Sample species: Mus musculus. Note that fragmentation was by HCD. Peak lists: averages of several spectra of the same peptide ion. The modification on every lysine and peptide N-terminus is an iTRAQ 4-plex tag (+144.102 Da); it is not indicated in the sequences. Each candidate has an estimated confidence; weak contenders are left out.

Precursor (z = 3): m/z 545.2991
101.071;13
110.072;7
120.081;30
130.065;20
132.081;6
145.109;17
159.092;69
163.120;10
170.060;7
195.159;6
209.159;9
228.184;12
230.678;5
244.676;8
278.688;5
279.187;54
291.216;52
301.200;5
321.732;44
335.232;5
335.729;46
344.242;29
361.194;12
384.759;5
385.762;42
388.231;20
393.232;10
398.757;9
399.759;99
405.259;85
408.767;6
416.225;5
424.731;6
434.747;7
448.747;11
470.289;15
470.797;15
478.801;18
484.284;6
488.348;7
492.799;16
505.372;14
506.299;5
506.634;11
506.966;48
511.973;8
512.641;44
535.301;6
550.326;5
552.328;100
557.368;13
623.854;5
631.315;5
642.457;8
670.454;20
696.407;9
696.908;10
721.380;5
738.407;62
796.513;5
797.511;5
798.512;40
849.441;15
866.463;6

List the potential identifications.
KAS[Phospho]LQWFNK
How sure: confident, 99%
Other contenders: none in contention

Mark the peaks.
291.216,y(1)+
405.259,y(2)+
552.328,y(3)+
738.407,y(4)+
866.463,y(5)+
209.159,b(1)++
488.348,b(2)+
244.676,b(2)++
448.747,b(5)++
388.231,y(2)-NH3+
535.301,y(3)-NH3+
721.380,y(4)-NH3+
361.194,y(4)-NH3++
849.441,y(5)-NH3+
557.368,b(3)-H3PO4+
279.187,b(3)-H3PO4++
670.454,b(4)-H3PO4+
335.729,b(4)-H3PO4++
798.512,b(5)-H3PO4+
399.759,b(5)-H3PO4++
492.799,b(6)-H3PO4++
512.641,parent-H3PO4+++
101.071,Q immonium
120.081,F immonium
159.092,W immonium
145.109,tag ion

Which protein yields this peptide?
Nuclear envelope pore membrane protein POM 121 (Pom121, Q8K3Z9), residues 516 to 524.

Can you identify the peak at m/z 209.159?
The peak at m/z 209.159 comes from b(1)++, that is, the first residue (K), charge 2+.

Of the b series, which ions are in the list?
b1, b2 and b5.